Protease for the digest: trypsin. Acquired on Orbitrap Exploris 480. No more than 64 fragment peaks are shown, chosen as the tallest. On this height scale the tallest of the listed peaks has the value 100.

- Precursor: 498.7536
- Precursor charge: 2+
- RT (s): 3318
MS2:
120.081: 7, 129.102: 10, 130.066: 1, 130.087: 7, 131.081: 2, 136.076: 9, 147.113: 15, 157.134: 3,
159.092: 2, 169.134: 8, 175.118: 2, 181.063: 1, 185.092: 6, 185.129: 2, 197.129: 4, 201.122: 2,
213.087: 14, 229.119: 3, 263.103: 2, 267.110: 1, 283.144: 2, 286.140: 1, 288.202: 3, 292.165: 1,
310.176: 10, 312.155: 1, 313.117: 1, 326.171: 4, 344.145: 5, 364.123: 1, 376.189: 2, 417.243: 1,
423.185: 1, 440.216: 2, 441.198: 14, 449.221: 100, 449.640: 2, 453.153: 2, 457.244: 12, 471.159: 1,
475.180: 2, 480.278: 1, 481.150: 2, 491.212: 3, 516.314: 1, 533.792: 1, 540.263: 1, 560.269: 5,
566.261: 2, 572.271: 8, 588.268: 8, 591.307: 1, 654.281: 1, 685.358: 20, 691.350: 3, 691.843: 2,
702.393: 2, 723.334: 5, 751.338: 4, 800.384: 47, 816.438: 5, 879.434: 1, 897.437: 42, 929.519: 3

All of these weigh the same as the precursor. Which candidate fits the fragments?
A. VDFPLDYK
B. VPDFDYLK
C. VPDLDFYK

Option: C; peptide: VPDLDFYK.

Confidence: confident, 99%
Peak labels:
147.11 y1 +K
310.18 y2 +Y
457.24 y3 +F
572.27 y4 +D
685.36 y5 +L
800.38 y6 +D
897.44 y7 +P
449.22 y7²⁺
197.13 b2 +VP
312.16 b3 +D
540.26 b5 +LD
129.10 y1-H2O
130.09 y1-NH3
292.17 y2-H2O
440.22 y3-NH3
169.13 a2
185.09 int(PD-CO)
201.12 int(DL-CO)
213.09 int(PD)
229.12 int(DL)
263.10 int(DF)
326.17 int(PDL)
344.15 int(DLD)
376.19 int(LDF)
441.20 int(PDLD)
491.21 int(DLDF)
588.27 int(PDLDF)
120.08 imm(F)
136.08 imm(Y)
Another precursor seems to contribute: LAEDHINWVEIR (3+), giving y1 175.12, b2 185.13, y2 288.20, y3 417.24, y4 516.31, b5 566.26, y5 702.39, y6 816.44, y7 929.52